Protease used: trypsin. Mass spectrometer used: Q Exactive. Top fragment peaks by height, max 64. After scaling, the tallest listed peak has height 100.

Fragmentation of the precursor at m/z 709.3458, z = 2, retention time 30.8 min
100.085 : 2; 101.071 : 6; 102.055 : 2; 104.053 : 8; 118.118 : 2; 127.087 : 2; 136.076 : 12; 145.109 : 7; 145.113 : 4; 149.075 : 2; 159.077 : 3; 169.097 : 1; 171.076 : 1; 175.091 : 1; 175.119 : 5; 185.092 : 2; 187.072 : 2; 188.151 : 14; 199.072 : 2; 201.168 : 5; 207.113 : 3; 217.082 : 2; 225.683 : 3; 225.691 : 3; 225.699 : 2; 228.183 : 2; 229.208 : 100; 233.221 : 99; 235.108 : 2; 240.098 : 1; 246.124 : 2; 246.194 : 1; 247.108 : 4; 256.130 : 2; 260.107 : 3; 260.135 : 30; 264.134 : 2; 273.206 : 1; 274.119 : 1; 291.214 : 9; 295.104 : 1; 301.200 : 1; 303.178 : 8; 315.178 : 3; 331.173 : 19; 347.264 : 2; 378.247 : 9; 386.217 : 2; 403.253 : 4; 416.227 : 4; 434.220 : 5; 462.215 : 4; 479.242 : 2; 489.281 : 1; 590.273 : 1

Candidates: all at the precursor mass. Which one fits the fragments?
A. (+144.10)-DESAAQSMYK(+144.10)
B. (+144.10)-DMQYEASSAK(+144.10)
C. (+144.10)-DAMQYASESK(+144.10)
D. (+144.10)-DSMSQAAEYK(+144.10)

(C)
Matches among the b and y ions: 2 for A, 2 for B, 6 for C and 2 for D.

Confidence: very high
Peak assignments:
  291.214 y1
  378.247 y2
  260.135 b1
  331.173 b2
  462.215 b3
  590.273 b4
  273.206 y1-H2O
  489.281 y3-H2O
  303.178 a2
  434.220 a3
  101.071 imm(Q)
  102.055 imm(E)
  104.053 imm(M)
  136.076 imm(Y)
  145.109 whole tag